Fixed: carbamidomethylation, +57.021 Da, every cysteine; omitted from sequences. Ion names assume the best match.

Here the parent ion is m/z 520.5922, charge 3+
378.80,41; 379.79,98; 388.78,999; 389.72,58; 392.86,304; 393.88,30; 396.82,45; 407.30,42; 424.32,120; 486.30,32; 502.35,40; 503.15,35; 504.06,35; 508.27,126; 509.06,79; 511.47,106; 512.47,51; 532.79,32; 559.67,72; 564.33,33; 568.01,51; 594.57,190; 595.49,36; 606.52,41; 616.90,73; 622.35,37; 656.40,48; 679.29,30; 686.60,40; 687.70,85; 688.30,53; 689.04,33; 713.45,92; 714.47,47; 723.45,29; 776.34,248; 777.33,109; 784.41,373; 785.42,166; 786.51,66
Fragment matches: 564.33 is y5, 679.29 is y6, 776.34 is y7, 388.78 is y7²⁺, 424.32 is y8²⁺, 622.35 is y11²⁺, 713.45 is b6, 784.41 is b7, 392.86 is b7²⁺, 379.79 is y7-H2O²⁺, 714.47 is b6 13C, 777.33 is y7 13C, 785.42 is b7 13C
Likeliest peptide: GMKPWLAPDSSNTR 99%
PTMs: none
Precursor error: -0.9 ppm
Bonds covered: 5 of 13
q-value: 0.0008

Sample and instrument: The sample was prepared from Chlamydomonas reinhardtii. Conditions of this sample: run type: fraction series; strain: UTEX 2337 (cell wall-less); material: whole cells; extract: nuclear extract (CelLytic PN kit); method: size exclusion fractionation (BioSep-SEC-s4000), Orbitrap Fusion; fraction: 27. Peptides were generated by digestion with trypsin. Fragment masses are of low resolution, good to about 0.5 m/z.